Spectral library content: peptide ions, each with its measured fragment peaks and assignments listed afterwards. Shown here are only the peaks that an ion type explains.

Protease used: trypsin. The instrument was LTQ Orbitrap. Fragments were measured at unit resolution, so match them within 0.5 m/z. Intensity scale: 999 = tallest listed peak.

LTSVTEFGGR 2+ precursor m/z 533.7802
187.24 73 a2
215.10 110 b2 or y2-NH3
417.98 220 y8-H2O++
436.19 113 y4
502.51 118 b5
525.01 999 prec-H2O++
565.37 63 y5
666.51 177 y6
852.57 335 y8
Chance of being right: 99%

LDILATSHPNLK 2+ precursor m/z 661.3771
471.45 418 y4
491.03 244 y9++
547.39 535 y10++
608.48 231 y5
652.61 999 prec-H2O++
695.46 308 y6
696.45 141 y6 isotope
796.57 422 y7
833.49 93 b8-H2O
851.48 216 b8
867.71 491 y8
980.62 248 y9
1175.90 111 b11
Chance of being right: 99%

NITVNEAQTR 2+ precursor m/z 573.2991
175.12 61 y1
200.13 84 a2
228.14 106 b2
276.27 69 y2
404.42 49 y3
410.30 146 b4-H2O
459.99 96 y8++
475.53 50 y4
516.55 124 y9++
564.54 999 prec-H2O++
718.46 183 y6
719.42 100 y6 isotope
817.43 57 y7
918.62 474 y8
919.53 182 y8 isotope
Chance of being right: 99%